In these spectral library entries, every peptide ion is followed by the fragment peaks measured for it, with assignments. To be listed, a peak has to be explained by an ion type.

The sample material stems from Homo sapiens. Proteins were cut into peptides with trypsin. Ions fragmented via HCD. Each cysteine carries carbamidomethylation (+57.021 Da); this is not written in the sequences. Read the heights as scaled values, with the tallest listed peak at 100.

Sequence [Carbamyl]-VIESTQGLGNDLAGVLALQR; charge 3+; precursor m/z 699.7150
(185.165,5) <internal-VL-CO>, (213.159,6) <internal-VL>, (242.149,9) <internal-LQ>, (243.133,16) <internal-IE>, (256.165,34) <b2>, (287.099,9) <internal-GND>, (303.176,11) <y2>, (385.207,25) <b3>
(416.261,24) <y3>, (472.240,6) <b4>, (487.298,48) <y4>, (555.276,10) <b5-H2O>, (600.382,72) <y5>, (753.919,5) <y15-H2O 2+>, (756.471,100) <y7>, (758.366,17) <b7>
(827.508,73) <y8>, (1055.620,8) <y10>, (1226.683,17) <y12>, (1396.793,8) <y14>
Confidence: 99%

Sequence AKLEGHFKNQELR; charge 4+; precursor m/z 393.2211
(110.072,37) <H immonium>, (120.082,23) <F immonium>, (167.094,14) <internal-GH-CO>, (175.120,52) <y1>, (183.114,9) <b2-NH3>, (195.089,35) <internal-GH>, (200.141,19) <b2>, (215.141,39) <internal-LE-CO>
(243.135,16) <internal-LE>, (276.173,7) <internal-FK>, (288.205,100) <y2>, (306.121,7) <internal-EGH-H2O>, (324.133,19) <internal-EGH>, (342.159,16) <internal-GHF>, (357.863,18) <y8 3+>, (371.198,7) <internal-QEL>
(376.871,24) <y9 3+>, (388.965,15) <precursor-NH3 4+>, (399.237,7) <y3-H2O>, (417.247,32) <y3>, (437.218,14) <internal-LEGH>, (457.580,53) <y11 3+>, (467.762,46) <y7 2+>, (500.280,19) <y12 3+>
(528.280,19) <y4-NH3>, (536.290,29) <y8 2+>, (545.308,31) <y4>, (556.291,29) <y9-NH3 2+>, (564.805,68) <y9 2+>, (620.323,26) <y10-H2O 2+>, (620.820,35) <y10-H2O 2+ 13C>, (629.324,70) <y10 2+>
(642.325,15) <y5-NH3>, (659.352,77) <y5>, (685.868,26) <y11 2+>, (787.447,28) <y6>, (934.520,42) <y7>
Confidence: 99%

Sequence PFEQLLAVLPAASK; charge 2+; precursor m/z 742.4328
(120.081,70) <F immonium>, (129.103,43) <y1-H2O>, (130.086,23) <y1-NH3>, (141.103,11) <internal-PA-CO>, (143.118,21) <internal-AV-CO>, (147.113,35) <y1>, (169.098,18) <internal-PA>, (171.113,14) <internal-AV>
(183.150,35) <internal-LP-CO>, (185.128,11) <internal-LA>, (199.181,19) <internal-LL-CO>, (211.145,19) <internal-LP>, (217.134,85) <a2>, (227.175,11) <internal-LL>, (234.146,16) <y2>, (240.098,12) <internal-EQ-H2O>
(240.134,17) <internal-PAA>, (242.150,12) <internal-QL>, (245.129,49) <b2>, (258.109,12) <internal-EQ>, (305.182,15) <y3>, (374.172,36) <b3>, (473.274,100) <y5>, (502.230,35) <b4>
(586.363,27) <y6>, (615.313,17) <b5>, (685.430,17) <y7>, (756.463,38) <y8>, (799.435,10) <b7>, (869.552,38) <y9>, (982.628,14) <y10>
Confidence: 99%

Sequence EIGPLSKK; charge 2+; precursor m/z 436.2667
(129.103,77) <y1-H2O>, (130.087,13) <y1-NH3>, (147.113,28) <y1>, (215.140,79) <a2>, (225.124,14) <b2-H2O>, (268.166,5) <internal-IGP>, (275.209,6) <y2>, (286.693,6) <y5 2+>
(315.203,42) <y6 2+>, (362.242,25) <y3>, (379.199,7) <b4-H2O>, (427.262,100) <precursor-H2O 2+>, (475.323,13) <y4>, (572.382,11) <y5>, (629.400,91) <y6>, (725.423,12) <b7>
Confidence: 99%

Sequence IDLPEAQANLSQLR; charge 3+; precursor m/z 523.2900
(175.119,7) <y1>, (186.087,8) <internal-AN>, (200.103,7) <internal-AQ>, (201.124,19) <a2>, (227.103,20) <internal-PE>, (229.118,37) <b2>, (288.205,8) <y2>, (298.142,6) <internal-PEA>
(342.203,7) <b3>, (416.263,22) <y3>, (426.202,5) <internal-PEAQ>, (503.295,100) <y4>, (568.300,22) <b5>, (599.345,6) <y5-NH3>, (605.321,12) <y11-NH3 2+>, (613.828,58) <y11 2+>
(616.379,39) <y5>, (639.332,19) <b6>, (670.367,6) <y12 2+>, (730.423,54) <y6>, (767.396,20) <b7>, (784.428,9) <y7-NH3>, (801.458,37) <y7>, (952.481,8) <b9>
Confidence: 90%